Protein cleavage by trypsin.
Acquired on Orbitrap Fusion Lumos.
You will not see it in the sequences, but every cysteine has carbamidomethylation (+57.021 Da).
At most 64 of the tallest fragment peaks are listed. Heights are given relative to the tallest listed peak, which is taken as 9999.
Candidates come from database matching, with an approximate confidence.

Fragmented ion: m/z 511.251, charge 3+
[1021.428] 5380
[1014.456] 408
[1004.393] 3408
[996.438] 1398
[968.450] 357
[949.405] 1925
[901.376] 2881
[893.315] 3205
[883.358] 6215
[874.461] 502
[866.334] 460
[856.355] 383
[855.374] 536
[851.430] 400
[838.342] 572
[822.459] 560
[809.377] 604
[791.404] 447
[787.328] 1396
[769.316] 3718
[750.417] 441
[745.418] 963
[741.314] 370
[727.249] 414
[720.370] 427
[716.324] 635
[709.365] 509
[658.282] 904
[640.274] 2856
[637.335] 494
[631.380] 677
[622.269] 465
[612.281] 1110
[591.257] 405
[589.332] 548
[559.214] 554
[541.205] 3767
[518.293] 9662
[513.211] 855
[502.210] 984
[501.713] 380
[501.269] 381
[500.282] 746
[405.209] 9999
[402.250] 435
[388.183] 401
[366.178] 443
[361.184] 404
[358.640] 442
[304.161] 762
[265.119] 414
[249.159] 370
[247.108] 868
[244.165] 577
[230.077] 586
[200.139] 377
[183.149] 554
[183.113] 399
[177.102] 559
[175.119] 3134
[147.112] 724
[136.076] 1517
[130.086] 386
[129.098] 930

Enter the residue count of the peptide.
Residue count: 12.

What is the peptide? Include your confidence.
EYEHVENILTER - near certain

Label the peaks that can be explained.
imm Y (136.076); y1 (175.119); a2 (265.119); y2 (304.161); int EHV (366.178); y3-NH3 (388.183); y3 (405.209); y4-H2O (500.282); y4-NH3 (501.269); y4 (518.293); b4-H2O (541.205); b4 (559.214); y5 (631.380); b5-H2O (640.274); b5 (658.282); y6 (745.418); b6-H2O (769.316); b6 (787.328); y7 (874.461); b7-H2O (883.358); b7 (901.376); b8-H2O (996.438); b8 (1014.456)